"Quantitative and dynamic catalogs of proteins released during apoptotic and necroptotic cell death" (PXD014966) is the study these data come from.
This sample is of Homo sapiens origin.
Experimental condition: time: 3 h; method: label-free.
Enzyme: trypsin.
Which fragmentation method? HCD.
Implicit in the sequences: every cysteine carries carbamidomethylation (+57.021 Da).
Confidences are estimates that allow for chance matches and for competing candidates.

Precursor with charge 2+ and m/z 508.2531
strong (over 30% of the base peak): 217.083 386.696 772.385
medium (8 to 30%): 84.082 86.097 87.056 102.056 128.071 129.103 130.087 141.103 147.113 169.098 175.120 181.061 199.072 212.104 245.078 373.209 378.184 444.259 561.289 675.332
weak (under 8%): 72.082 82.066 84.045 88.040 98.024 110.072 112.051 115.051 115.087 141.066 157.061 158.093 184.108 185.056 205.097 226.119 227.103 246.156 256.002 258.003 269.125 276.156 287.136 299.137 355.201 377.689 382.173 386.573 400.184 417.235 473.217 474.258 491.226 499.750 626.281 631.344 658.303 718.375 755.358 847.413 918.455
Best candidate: PAESPQSATK (65%)
What each peak is:
Imm-K-NH3 84.082
y1-H2O 129.103
y1 147.113
a2 141.103
b2 169.098
Imm-E 102.056
y1-NH3 130.087
Imm-E-H2O 84.045
y6 631.344
y9 918.455
y8 847.413
y7 718.375